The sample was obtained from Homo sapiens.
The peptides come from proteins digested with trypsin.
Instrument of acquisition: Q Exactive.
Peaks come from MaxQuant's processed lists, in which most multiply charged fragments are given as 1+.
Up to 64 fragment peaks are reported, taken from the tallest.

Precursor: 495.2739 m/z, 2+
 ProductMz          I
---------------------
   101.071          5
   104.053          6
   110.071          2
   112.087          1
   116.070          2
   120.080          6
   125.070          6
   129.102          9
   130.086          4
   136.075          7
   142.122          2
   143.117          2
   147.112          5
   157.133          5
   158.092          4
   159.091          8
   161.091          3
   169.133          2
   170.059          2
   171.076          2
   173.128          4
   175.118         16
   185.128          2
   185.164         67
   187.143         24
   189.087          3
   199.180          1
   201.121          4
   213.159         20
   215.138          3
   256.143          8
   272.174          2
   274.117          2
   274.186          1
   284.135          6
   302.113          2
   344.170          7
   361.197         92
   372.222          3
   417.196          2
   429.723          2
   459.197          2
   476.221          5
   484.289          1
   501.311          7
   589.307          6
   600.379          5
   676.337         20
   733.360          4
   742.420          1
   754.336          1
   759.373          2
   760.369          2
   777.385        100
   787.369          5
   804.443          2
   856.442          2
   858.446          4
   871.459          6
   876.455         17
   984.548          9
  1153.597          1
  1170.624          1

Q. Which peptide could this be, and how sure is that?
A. IVTSLDWR
Probability: 0.99

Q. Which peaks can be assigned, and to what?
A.
777.385,y6
361.197,y2
185.164,a2
213.159,b2
676.337,y5
876.455,y7
175.118,y1
159.091,imm W
344.170,y2-NH3
589.307,y4
476.221,y3
173.128,int. VT-CO
858.446,y7-H2O
201.121,int. VT
158.092,y1-NH3
189.087,int. TS
161.091,int. TS-CO
417.196,int. TSLD
759.373,y6-H2O
274.117,int. DW-CO
429.723,y7-H2O++
459.197,y3-NH3
171.076,int. TS-H2O
302.113,int. DW
112.087,imm R-NH3

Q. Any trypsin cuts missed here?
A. No.

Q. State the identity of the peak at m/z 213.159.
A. The ion observed at m/z 213.159 is b2. It represents the first 2 residues (IV), charge 1+.

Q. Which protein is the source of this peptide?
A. Multimerin-1 (MMRN1, Q13201), residues 263 to 270.